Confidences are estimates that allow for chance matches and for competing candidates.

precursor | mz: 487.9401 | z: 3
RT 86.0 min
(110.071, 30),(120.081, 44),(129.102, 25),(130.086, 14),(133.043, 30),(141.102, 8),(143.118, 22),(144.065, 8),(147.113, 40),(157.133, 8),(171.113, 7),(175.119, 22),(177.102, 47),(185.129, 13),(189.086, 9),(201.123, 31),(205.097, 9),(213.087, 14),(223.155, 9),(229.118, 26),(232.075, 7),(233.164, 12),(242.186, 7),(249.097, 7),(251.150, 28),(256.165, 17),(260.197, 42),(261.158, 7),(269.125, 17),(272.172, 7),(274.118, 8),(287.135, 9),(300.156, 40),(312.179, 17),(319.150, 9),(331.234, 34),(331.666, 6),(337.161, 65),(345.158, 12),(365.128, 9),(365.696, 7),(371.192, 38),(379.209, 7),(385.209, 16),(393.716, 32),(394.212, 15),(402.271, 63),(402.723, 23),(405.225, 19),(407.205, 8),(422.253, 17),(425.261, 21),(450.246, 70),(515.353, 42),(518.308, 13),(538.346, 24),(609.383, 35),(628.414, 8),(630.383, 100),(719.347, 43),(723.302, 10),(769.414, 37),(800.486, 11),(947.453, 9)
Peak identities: 110.071 (H immonium); 129.102 (y(1)-H2O); 130.086 (y(1)-NH3); 147.113 (y(1)); 242.186 (y(2)-H2O); 256.165 (internal-LAA); 260.197 (y(2)); 300.156 (internal-DLA); 319.150 (b(3)-H2O); 331.234 (y(3)); 331.666 (b(6)++); 337.161 (b(3)); 371.192 (internal-DLAA); 379.209 (internal-QHL); 402.271 (y(4)); 422.253 (a(4)); 450.246 (b(4)); 515.353 (y(5)); 630.383 (y(6)); 719.347 (b(7)); 800.486 (y(8)); 947.453 (b(9))
Proposed peptide: AQHLPDGLDLAALK
Posterior probability: 0.99
PTMs: none
Elemental formula: C65H108N18O20
Explained intensity: 50%
Bonds covered: 10 of 13
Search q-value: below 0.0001
Protein's organism: Homo sapiens

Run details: The study's record names Homo sapiens and Mus musculus. Sample details: material: pancreatic islets. Peptides were generated by digestion with trypsin. Acquisition details: instrument Q Exactive, fragmentation HCD.